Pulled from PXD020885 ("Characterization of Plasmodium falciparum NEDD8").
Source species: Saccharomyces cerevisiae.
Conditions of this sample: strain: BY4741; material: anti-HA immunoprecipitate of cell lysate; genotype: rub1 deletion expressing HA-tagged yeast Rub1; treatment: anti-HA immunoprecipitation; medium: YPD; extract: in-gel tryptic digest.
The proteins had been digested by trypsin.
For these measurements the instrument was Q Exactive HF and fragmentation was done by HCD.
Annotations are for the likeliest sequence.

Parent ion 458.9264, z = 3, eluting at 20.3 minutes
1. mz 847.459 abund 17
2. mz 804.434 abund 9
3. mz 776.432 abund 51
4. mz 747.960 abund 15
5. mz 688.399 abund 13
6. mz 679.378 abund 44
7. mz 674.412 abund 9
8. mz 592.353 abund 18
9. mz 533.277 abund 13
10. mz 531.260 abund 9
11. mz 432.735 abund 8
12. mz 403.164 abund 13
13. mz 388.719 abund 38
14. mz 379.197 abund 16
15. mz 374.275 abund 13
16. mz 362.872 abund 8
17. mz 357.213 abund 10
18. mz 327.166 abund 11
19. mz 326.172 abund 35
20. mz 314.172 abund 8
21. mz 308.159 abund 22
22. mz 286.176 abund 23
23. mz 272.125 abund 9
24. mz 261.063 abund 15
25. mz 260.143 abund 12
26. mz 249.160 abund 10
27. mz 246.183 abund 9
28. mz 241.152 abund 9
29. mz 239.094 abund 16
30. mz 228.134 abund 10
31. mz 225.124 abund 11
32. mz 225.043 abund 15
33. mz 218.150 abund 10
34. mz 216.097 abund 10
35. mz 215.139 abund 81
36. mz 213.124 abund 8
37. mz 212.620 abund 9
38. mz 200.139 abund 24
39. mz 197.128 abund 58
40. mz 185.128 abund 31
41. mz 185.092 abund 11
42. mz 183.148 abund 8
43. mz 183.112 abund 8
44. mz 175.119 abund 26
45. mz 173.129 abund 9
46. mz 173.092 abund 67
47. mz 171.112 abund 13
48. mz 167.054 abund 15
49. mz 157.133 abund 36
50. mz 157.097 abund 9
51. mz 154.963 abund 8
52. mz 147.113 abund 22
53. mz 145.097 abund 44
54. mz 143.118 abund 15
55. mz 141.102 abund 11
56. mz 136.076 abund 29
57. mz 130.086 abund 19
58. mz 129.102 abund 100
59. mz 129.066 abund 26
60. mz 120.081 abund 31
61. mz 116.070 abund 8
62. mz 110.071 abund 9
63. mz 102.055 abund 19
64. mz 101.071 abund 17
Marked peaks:
m/z 147.113: y1
m/z 246.183: y2
m/z 374.275: y3
m/z 592.353: y5
m/z 679.378: y6
m/z 776.432: y7
m/z 388.719: y7++
m/z 129.102: y1-H2O
m/z 130.086: y1-NH3
m/z 225.124: b2-H2O
m/z 326.172: b3-H2O
m/z 102.055: a1
m/z 215.139: a2
m/z 272.125: int. PSS
m/z 286.176: int. ITA
m/z 357.213: int. TALA
m/z 403.164: int. PSSM
m/z 531.260: int. PSSMK
Best match: EITALAPSSMKVK
Confidence: confident
PTMs: none
From protein: Actin (ACT1, P60010)
Residues: 316-328
Species: Saccharomyces cerevisiae
Precursor neutral mass: 1373.757 Da